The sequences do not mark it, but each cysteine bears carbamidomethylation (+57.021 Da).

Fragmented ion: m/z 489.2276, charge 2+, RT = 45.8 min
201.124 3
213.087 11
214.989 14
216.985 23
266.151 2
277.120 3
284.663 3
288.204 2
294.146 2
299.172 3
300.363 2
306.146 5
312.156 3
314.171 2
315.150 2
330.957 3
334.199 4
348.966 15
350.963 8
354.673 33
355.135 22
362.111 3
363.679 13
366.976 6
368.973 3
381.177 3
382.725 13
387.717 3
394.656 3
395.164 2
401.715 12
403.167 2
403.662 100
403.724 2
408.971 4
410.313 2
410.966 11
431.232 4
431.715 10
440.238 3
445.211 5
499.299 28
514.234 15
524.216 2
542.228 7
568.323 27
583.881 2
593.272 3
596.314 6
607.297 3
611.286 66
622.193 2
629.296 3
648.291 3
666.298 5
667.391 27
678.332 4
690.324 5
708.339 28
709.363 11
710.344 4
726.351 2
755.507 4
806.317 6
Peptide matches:
* DPVS[Phospho]PNLR [99%]
Error: +2.8 ppm
Matched intensity: 23%
Bonds covered: 5 of 7
Protein match: Isoform 2 of Polycomb protein EED (EED, O75530-2)
Protein positions: 337-344
Species: Homo sapiens
Observed mass: 976.441 Da
Fragment annotation: 213.09 [b2]; 284.66 [y5-98(2+)]; 288.20 [y2]; 294.15 [b3-18]; 312.16 [b3]; 334.20 [y6-98(2+)]; 381.18 [b4-98]; 382.73 [y7-98(2+)]; 431.72 [y7(2+)]; 440.24 [prec-98(2+)]; 499.30 [y4]; 568.32 [y5-98]; 648.29 [y5-18]; 666.30 [y5]; 667.39 [y6-98]

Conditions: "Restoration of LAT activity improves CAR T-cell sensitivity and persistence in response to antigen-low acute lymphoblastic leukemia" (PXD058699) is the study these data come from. Derived from Homo sapiens. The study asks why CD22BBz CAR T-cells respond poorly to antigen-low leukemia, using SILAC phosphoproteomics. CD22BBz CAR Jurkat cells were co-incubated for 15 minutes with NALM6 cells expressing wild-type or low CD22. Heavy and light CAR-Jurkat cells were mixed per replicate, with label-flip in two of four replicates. Conditions of this sample: strain: Jurkat (CD22BBz CAR clone) co-incubated with NALM6; material: cells; time: 15 min co-incubation; extract: phosphopeptides (TiO2 and Fe-NTA enrichment); fraction: high pH fraction 11. Protease used: trypsin. Fragmentation was carried out by HCD, with Q Exactive HF-X as the instrument.